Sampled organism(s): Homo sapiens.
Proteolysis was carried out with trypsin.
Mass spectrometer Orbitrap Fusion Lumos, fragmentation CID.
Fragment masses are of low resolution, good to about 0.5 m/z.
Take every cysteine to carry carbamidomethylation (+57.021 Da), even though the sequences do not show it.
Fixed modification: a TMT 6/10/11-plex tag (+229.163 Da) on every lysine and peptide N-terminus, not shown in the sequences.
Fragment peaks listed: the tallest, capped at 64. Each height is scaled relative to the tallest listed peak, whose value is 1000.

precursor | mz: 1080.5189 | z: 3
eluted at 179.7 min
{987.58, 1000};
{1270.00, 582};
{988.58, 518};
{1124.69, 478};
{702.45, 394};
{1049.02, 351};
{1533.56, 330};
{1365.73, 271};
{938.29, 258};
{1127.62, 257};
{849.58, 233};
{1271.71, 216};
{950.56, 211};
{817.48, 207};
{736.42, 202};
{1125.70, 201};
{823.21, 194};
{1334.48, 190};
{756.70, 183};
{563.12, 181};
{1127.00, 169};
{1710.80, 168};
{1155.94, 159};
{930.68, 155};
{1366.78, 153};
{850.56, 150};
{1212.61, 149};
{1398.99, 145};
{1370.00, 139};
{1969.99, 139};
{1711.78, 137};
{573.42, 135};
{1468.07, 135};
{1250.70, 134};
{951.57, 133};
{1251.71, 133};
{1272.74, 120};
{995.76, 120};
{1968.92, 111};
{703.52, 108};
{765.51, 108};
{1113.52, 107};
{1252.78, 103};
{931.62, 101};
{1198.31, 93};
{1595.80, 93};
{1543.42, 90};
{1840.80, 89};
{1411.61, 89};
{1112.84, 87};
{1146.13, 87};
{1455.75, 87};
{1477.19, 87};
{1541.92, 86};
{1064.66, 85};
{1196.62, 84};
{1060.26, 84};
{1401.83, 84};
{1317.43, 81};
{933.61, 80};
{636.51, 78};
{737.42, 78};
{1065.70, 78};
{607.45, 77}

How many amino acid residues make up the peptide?
Residue count: 26.

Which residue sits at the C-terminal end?
R, that is, arginine.

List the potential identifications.
TLYELTNGEDTEDEEFHGLDEATLLR
Assignment confidence: very high

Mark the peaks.
y_5 (573.42); y_6 (702.45); y_7 (817.48); y_8 (930.68); y_9 (987.58); y_10 (1124.69); y_10^2 (563.12); y_11 (1271.71); y_11^2 (636.51); y_13^2 (765.51); y_14^2 (823.21); y_16^2 (938.29); y_17^2 (995.76); y_18^2 (1060.26); y_23^2 (1317.43); y_24^2 (1398.99); b_3 (607.45); b_4 (736.42); b_5 (849.58); b_6 (950.56); b_7 (1064.66); b_9 (1250.70); b_10 (1365.73); b_12 (1595.80); b_13 (1710.80); b_15 (1968.92); b_17^2 (1127.00); b_18^2 (1155.94); b_20^2 (1270.00); b_21^2 (1334.48); b_22^2 (1370.00); b_25^2 (1533.56); b_6-NH3 (933.61); y_6 isotope (703.52); b_4 isotope (737.42); b_5 isotope (850.56); y_8 isotope (931.62); b_6 isotope (951.57); y_9 isotope (988.58); y_10 isotope (1125.70); b_9 isotope (1251.71); y_11 isotope (1272.74); b_10 isotope (1366.78); b_13 isotope (1711.78); b_15 isotope (1969.99)

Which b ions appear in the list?
b3, b4, b5, b6, b7, b9, b10, b12, b13, b15, b17, b18, b20, b21, b22 and b25.

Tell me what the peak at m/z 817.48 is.
The identity of the m/z 817.48 peak is y_7: the last 7 residues (DEATLLR), charge 1+.

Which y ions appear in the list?
y5, y6, y7, y8, y9, y10, y11, y13, y14, y16, y17, y18, y23 and y24.